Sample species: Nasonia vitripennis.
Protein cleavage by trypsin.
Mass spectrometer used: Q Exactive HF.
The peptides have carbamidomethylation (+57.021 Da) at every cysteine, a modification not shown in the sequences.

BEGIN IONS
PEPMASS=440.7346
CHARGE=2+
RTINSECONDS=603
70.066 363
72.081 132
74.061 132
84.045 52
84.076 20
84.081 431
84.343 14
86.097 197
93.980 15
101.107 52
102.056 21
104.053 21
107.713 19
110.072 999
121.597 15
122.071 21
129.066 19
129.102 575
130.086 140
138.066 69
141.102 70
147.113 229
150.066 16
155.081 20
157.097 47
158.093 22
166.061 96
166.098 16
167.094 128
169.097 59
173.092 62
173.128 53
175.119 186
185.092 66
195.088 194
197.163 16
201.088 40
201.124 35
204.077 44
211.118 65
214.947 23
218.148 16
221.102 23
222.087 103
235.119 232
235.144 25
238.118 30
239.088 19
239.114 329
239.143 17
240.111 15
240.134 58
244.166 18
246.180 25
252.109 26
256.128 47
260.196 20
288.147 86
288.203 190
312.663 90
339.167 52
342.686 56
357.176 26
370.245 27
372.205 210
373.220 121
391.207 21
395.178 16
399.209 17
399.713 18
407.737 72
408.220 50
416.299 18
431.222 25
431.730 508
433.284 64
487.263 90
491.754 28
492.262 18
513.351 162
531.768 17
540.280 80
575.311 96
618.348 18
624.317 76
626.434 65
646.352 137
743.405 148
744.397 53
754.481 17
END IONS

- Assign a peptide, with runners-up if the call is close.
  HPASAEIR [95%]

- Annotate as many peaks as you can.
  y1 at 175.119, y2 at 288.203, y5 at 575.311, y6 at 646.352, y7 at 743.405, y7^2 at 372.205, b2 at 235.119, y1-NH3 at 158.093, b3-H2O at 288.147, p-H2O^2 at 431.730, int PAS-H2O at 238.118, int PAS at 256.128, imm. P at 70.066, imm. E-H2O at 84.045, imm. L/I at 86.097, imm. E at 102.056, imm. H at 110.072

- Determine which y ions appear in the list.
  y1, y2, y5, y6 and y7.

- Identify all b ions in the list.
  b2.